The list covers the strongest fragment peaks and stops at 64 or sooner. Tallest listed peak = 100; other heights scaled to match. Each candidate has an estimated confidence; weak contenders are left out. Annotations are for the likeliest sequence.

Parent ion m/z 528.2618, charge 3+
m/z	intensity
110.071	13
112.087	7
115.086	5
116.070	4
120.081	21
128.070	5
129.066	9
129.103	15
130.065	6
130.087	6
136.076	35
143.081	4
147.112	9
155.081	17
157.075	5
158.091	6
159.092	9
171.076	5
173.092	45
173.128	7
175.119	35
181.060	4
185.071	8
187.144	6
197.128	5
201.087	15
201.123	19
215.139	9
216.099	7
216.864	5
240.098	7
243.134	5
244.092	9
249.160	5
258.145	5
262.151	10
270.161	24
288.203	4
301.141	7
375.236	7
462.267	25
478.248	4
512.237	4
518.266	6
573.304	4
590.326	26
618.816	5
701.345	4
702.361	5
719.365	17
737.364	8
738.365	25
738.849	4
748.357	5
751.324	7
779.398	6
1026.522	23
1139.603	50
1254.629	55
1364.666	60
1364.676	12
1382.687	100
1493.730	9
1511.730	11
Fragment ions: -
Sequences that fit: none found
Observed mass: 1581.764 Da

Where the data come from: The sample is from Rattus norvegicus. Sample conditions: material: bone marrow mesenchymal stem cells (lysate); pull-down: IgG control; extract: immunoprecipitate. enzyme=trypsin. Instrument | Q Exactive. Fragment m/z values are singly charged equivalents where a charge could be assigned, and as recorded otherwise.